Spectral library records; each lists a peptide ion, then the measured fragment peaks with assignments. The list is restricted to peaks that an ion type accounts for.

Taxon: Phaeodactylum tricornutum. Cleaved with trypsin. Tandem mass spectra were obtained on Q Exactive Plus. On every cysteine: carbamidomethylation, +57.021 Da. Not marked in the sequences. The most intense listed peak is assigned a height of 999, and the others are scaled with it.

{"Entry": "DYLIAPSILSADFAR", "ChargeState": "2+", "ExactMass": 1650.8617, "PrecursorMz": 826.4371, "peak_list": [[120.080, 518, "imm(F)"], [136.075, 428, "imm(Y)"], [158.090, 41, "y1-NH3"], [159.076, 39, "SA internal"], [175.118, 256, "y1"], [187.070, 40, "AD internal"], [199.179, 65, "LI-CO internal"], [201.123, 335, "SI internal"], [227.175, 44, "LI internal"], [251.101, 455, "a2"], [279.097, 803, "b2"], [392.181, 544, "b3"], [393.223, 148, "y3"], [666.316, 62, "y6"], [1076.569, 999, "y10"], [1147.606, 570, "y11"], [1260.687, 187, "y12"]]}
Match probability: 0.99